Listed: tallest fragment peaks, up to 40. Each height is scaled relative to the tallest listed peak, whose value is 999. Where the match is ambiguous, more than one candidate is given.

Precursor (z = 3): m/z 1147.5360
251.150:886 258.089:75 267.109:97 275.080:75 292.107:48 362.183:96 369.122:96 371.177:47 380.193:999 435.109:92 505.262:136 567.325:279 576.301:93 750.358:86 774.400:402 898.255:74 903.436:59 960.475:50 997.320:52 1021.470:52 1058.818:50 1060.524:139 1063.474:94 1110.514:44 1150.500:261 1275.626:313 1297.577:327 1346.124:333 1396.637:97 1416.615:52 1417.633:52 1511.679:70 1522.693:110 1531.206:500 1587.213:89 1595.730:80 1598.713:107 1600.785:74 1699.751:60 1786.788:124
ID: LHEPC(cam)LPAQC(cam)DAEYRPLDTHFHADTYKR - very likely, 90%
Chemical formula: C150H222N44O46S2; Calculated monoisotopic mass: 3439.5826 Da; Mass error: +1.0 ppm; Share of listed intensity explained: 63%; Source protein: Reelin (DPMN_004902, A0A9D4RW06); Residues: 720-747; Order not shown by the fragments: L1-H2, P4-L6, P7-D11, A12-E13, Y14-R15, P16-D18, T19-D24, T25-R28
Peak identities:
| m/z | ion |
|---|---|
| 380.193 | b3 |
| 251.150 | b2 |
| 1531.206 | y25²⁺ |
| 1346.124 | y22²⁺ |
| 1275.626 | y10 |
| 567.325 | y4 |
| 1060.524 | y17²⁺ |
| 1522.693 | y25-NH3²⁺ |
| 267.109 | internal HE |
| 362.183 | b3-H2O |
| 1587.213 | y26-NH3²⁺ |
| 750.358 | b6 |
| 1595.730 | y26²⁺ |
| 258.089 | internal PC(cam) |
| 1600.785 | y13 |
| 960.475 | y15²⁺ |
| 371.177 | internal PC(cam)L |
Probable second peptide in the scan: C(cam)GGC(cam)C(cam)TSDVFSC(cam)EPTATQEK (2+), giving b3 275.080, b4 435.109, y4 505.262, y5 576.301, y7 774.400, b8 898.255, y8 903.436, b9 997.320, y9 1063.474, y10 1150.500, y11 1297.577, y12 1396.637, y13 1511.679, y15 1699.751

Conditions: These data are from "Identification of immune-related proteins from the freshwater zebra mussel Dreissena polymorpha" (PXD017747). Biological source: Dreissena polymorpha. Digestion protease: trypsin. For these measurements the instrument was Q Exactive HF.